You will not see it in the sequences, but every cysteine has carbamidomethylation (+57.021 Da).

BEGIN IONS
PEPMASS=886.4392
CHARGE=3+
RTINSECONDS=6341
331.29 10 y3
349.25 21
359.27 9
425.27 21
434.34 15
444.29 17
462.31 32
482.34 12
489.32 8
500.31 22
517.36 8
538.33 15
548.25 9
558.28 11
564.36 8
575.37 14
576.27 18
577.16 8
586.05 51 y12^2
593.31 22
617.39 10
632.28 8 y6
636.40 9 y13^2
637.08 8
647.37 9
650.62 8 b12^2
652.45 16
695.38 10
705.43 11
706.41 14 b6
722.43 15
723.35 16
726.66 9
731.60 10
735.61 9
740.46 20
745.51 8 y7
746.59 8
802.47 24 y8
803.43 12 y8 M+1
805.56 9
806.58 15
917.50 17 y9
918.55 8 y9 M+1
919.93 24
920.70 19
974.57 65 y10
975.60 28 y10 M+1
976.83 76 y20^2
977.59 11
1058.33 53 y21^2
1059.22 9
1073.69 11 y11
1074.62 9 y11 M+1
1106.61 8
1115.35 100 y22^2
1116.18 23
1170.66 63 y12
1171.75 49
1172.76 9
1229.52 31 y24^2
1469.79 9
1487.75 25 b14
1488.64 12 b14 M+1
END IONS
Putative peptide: AEDINYINAHGTSTPVGDGLETAAIK (confident)
Mods: none; Molecular formula: C114H181N31O42; Calculated monoisotopic mass: 2656.2980 Da; Precursor error: -0.9 ppm; Intensity explained: 52%; Bonds covered: 14 of 25; Protein match: 3-oxoacyl-[acyl-carrier-protein] synthase 2 (B9G79_09055, A0A1Z3N8A4); Measured neutral mass: 2656.296 Da

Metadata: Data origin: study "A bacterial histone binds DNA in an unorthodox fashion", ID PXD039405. Recorded for this sample: organism: Bdellovibrio bacteriovorus; material: cells; extract: sucrose gradient top fraction (soluble cytosolic proteins); method: LTQ Orbitrap Velos, CID, 120 min stepped gradient. Proteins were subjected to digestion with trypsin. Note that fragmentation was by CID. The fragment scans are low resolution (about ±0.5 m/z).